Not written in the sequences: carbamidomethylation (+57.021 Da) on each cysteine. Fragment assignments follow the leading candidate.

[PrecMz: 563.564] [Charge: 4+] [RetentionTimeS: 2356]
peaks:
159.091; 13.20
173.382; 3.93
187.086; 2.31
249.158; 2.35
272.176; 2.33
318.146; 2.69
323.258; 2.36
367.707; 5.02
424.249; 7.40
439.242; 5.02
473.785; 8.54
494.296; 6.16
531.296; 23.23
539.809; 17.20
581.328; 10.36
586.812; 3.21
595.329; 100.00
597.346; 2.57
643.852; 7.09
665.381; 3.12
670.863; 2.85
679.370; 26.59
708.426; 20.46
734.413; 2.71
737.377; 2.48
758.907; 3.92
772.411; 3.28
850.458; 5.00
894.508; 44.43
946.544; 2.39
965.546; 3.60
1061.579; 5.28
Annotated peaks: y4 494.30, y6 +IT 708.43, y7 +W 894.51, y8 +A 965.55, b5 597.35, b6 +H 734.41, b6²⁺ 367.71, b7²⁺ +L 424.25, b8²⁺ +V 473.79, b9 +D 1061.58, b9²⁺ 531.30, b10²⁺ +Q 595.33, b11²⁺ +P 643.85, b12²⁺ +A 679.37, b13²⁺ +W 772.41, y7-NH3²⁺ 439.24, b10-NH3²⁺ 586.81, b12-NH3²⁺ 670.86, imm(W) 159.09
What it could be: {"RQALQHLVDQPAWITSFLK": "high"}
Bond coverage: 10 of 18
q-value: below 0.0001
Source protein: Periplasmic oligopeptide-binding protein (oppA, A0A0D8FXN5)
Location: 372-390
Species: Ferrimicrobium acidiphilum
Observed mass: 2250.227 Da
Peptide ends: one end was not made by the enzyme
Stretches of unproven order: R1-Q5, I14-T15, S16-K19

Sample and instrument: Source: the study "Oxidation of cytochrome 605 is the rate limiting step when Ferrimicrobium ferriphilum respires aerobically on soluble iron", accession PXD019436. Origin (species): Ferrimicrobium acidiphilum DSM 19497. Experimental condition: strain: DSM 19497; material: cells. The proteins underwent trypsin digestion. Peptides were fragmented with HCD and the spectra were recorded on Orbitrap Fusion.